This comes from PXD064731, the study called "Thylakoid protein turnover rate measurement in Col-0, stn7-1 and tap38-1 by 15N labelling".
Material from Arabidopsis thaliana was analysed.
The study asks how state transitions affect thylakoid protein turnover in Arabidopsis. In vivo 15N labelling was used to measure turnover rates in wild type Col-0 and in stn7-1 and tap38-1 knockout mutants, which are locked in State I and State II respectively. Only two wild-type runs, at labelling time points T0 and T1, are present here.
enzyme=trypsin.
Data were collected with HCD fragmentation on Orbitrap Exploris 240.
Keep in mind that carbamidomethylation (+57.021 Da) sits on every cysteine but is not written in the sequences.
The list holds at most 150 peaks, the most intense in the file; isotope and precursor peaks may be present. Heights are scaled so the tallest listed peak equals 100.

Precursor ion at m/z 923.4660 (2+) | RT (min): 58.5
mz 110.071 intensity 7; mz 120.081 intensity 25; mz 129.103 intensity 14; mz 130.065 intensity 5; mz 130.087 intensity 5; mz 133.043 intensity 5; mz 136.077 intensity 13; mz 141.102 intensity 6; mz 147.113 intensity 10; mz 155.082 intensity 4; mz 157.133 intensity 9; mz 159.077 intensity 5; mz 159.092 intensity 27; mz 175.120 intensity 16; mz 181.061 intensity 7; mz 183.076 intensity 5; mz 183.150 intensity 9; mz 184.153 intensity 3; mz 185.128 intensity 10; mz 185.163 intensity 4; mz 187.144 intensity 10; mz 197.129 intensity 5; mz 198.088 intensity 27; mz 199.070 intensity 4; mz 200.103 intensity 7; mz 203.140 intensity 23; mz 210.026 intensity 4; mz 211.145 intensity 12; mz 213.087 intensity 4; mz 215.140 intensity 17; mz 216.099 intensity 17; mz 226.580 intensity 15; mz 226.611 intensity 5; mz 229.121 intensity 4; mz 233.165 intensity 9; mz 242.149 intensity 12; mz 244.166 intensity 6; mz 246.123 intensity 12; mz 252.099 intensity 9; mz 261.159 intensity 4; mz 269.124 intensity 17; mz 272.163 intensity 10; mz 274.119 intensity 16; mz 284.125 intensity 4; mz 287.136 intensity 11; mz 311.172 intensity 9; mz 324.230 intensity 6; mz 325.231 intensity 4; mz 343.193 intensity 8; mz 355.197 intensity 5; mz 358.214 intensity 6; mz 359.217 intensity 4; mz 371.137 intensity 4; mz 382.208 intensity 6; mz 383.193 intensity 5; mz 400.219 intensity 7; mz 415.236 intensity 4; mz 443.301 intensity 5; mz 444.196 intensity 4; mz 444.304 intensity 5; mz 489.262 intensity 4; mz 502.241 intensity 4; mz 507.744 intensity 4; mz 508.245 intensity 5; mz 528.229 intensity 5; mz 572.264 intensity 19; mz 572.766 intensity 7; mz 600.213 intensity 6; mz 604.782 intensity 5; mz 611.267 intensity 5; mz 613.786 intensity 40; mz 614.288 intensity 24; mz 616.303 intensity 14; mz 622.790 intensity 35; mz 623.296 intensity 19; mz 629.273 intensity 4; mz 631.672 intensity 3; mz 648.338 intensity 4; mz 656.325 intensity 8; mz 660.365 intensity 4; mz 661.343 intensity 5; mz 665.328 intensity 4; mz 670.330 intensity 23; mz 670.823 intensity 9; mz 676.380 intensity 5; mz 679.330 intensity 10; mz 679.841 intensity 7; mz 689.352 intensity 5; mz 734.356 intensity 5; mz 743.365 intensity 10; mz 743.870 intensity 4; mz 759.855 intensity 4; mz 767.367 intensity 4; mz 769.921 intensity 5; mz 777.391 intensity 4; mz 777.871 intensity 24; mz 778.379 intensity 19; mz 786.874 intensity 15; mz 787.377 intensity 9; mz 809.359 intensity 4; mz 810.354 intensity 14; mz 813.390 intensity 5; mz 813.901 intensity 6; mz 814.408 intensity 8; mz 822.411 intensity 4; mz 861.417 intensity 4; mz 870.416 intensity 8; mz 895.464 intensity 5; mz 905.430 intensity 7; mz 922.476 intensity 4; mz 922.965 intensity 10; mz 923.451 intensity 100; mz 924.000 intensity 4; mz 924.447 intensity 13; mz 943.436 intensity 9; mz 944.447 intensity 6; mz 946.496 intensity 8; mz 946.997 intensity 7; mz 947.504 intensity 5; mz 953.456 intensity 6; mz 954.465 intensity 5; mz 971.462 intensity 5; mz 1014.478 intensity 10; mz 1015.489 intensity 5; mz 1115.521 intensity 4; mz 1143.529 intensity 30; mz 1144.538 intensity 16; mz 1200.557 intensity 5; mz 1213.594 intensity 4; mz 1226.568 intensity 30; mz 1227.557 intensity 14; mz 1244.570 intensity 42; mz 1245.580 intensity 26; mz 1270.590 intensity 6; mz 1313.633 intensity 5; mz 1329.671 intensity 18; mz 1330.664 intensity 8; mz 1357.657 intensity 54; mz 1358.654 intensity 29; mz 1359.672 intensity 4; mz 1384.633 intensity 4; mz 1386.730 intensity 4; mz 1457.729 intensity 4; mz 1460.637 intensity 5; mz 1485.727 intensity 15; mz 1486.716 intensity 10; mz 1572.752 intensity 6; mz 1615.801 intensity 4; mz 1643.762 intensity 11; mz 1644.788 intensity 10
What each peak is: [(203.140, "y2"), (489.262, "y5"), (1386.730, "y13"), (274.119, "b2"), (616.303, "b4"), (814.408, "b6"), (943.436, "b7"), (1014.478, "b8"), (507.744, "b8(2+)"), (1143.529, "b9"), (572.264, "b9(2+)"), (1244.570, "b10"), (622.790, "b10(2+)"), (1357.657, "b11"), (679.330, "b11(2+)"), (1485.727, "b12"), (743.365, "b12(2+)"), (1572.752, "b13"), (786.874, "b13(2+)"), (1643.762, "b14"), (822.411, "b14(2+)"), (185.128, "y2-18"), (343.193, "y4-18"), (1213.594, "y12-17"), (1226.568, "b10-18"), (613.786, "b10-18(2+)"), (670.330, "b11-18(2+)"), (670.823, "b11-17(2+)"), (734.356, "b12-18(2+)"), (777.871, "b13-18(2+)"), (813.390, "b14-18(2+)"), (870.416, "b15-17(2+)"), (246.123, "a2"), (1457.729, "a12"), (159.077, "SA internal"), (187.144, "TI-28 internal"), (197.129, "TI-18 internal"), (198.088, "QS-18 internal"), (215.140, "TI internal"), (216.099, "QS internal"), (242.149, "IQ internal"), (269.124, "QSA-18 internal"), (272.163, "SAI internal"), (287.136, "QSA internal"), (400.219, "IQSA internal"), (528.229, "PTEAE internal"), (159.092, "immonium W"), (508.245, "b8(2+) iso1"), (572.766, "b9(2+) iso1"), (614.288, "b10-18(2+) iso1"), (623.296, "b10(2+) iso1"), (743.870, "b12(2+) iso1"), (778.379, "b13-18(2+) iso1"), (787.377, "b13(2+) iso1"), (944.447, "b7 iso1"), (1015.489, "b8 iso1"), (1144.538, "b9 iso1"), (1245.580, "b10 iso1"), (1358.654, "b11 iso1")]
Matches: {"SWWRPTEAETIQSAIA": 0.99}
Modified residues: none
Theoretical neutral mass: 1844.9057 Da
Matched intensity: 56%
Bonds covered: 12 of 15
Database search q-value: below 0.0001
Measured neutral mass: 1844.917 Da
Stretches of unproven order: S1-W2, P5-T6, I15-A16